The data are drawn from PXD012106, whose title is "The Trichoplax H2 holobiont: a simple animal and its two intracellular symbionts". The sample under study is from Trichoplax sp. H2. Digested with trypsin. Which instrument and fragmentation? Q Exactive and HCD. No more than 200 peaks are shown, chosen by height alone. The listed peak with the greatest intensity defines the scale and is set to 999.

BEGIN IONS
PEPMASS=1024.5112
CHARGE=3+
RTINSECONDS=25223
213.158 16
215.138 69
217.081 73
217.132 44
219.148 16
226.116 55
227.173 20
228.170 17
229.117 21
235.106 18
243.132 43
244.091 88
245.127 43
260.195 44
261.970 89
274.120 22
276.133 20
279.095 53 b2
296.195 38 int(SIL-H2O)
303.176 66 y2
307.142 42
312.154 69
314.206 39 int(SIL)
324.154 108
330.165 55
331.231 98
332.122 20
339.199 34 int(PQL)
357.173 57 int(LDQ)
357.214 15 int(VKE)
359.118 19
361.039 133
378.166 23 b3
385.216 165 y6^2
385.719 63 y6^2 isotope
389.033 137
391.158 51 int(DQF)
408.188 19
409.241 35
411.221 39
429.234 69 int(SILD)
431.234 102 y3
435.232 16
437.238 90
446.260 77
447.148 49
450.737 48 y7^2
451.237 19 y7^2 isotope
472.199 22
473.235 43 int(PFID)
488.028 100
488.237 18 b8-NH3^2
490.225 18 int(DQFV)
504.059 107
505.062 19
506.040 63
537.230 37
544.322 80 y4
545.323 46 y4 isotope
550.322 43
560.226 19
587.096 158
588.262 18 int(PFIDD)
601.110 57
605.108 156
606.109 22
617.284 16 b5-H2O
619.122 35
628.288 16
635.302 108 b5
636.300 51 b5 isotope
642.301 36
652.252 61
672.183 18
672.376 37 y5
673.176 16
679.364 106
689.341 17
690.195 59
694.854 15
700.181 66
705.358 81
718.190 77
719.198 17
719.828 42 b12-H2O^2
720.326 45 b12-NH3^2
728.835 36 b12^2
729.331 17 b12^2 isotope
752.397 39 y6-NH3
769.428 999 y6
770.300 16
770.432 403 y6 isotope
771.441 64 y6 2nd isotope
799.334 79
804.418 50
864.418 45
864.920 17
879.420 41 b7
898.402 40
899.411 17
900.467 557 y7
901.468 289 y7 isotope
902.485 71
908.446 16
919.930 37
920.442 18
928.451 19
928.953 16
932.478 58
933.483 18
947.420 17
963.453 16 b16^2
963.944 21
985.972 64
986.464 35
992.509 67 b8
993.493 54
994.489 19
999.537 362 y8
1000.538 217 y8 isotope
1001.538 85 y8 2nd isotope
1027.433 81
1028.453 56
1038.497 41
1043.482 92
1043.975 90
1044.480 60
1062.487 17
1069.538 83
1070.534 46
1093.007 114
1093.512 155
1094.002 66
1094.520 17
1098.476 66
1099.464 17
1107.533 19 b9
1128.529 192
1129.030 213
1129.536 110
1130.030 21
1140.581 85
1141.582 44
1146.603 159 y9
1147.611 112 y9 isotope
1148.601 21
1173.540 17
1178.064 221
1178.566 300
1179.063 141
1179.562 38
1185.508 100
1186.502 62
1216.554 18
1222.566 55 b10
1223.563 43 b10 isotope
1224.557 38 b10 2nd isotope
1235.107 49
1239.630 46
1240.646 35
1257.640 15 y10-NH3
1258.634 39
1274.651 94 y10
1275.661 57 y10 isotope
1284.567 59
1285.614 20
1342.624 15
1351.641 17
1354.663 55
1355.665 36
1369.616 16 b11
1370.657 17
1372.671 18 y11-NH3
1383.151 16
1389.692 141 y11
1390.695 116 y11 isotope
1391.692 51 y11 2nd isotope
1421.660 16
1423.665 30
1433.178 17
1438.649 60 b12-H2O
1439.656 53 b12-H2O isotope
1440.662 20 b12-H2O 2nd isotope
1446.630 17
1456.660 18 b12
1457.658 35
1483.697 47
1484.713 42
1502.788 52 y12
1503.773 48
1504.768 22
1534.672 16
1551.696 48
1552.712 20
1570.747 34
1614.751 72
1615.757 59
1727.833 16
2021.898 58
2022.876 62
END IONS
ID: YDVKEPFIDDFSILDQFVMPQLQQR, 0.99
PTMs: none
Chemical formula: C141H211N33O42S
Calculated mass: 3070.5110 Da
Error: +0.2 ppm
Matched intensity: 43%
From protein: Uncharacterized protein (TRIADDRAFT_55172, B3RU65)
Protein positions: 8-32
Residues whose order the peaks leave open: Y1-D2, K4-E5, P6-F7, Q24-R25